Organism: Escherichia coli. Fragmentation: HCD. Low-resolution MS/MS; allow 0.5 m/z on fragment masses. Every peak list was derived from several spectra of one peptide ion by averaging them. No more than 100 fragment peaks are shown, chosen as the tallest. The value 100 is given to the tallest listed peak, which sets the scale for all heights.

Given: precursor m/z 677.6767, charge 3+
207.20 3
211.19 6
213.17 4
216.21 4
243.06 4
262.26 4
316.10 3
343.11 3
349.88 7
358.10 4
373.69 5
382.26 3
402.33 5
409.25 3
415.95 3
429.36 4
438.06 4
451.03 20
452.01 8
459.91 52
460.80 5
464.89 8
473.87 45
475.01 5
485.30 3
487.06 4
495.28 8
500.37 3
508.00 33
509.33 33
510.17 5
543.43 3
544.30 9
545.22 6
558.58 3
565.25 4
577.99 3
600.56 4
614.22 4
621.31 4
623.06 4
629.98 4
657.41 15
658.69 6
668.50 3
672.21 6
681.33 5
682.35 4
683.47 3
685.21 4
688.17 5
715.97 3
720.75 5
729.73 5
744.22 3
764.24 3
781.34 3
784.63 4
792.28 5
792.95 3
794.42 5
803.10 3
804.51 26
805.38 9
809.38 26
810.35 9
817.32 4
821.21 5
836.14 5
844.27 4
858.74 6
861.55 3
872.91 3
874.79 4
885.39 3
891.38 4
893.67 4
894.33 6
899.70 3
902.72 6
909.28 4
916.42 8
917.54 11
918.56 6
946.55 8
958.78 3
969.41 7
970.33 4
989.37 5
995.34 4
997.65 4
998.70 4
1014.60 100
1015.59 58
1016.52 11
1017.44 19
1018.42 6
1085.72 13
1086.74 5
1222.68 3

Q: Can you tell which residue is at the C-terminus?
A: The residue is arginine (R).

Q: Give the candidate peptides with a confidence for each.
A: AEDHNNQHAPLFLQQLR
Estimated confidence: 99%
Alternatives: none close

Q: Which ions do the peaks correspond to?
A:
| m/z | ion |
|---|---|
| 316.10 | b3 |
| 451.03 | y11 3+ |
| 473.87 | b8 2+ |
| 508.00 | y8 2+ |
| 509.33 | b9 2+ |
| 543.43 | y9 2+ |
| 544.30 | y4 |
| 657.41 | y5 |
| 681.33 | b6 |
| 792.28 | b7-NH3 |
| 804.51 | y6 |
| 805.38 | y6 isotope |
| 809.38 | b7 |
| 810.35 | b7 isotope |
| 917.54 | y7 |
| 918.56 | y7 isotope |
| 1014.60 | y8 |
| 1015.59 | y8 isotope |
| 1017.44 | b9 |
| 1018.42 | b9 isotope |
| 1085.72 | y9 |
| 1086.74 | y9 isotope |
| 1222.68 | y10 |

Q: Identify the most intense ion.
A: m/z 1014.60 is due to y8, that is, the last 8 residues (PLFLQQLR), charge 1+.

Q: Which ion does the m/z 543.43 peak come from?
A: For m/z 543.43, the assignment is y9 2+: the last 9 residues (APLFLQQLR), charge 2+.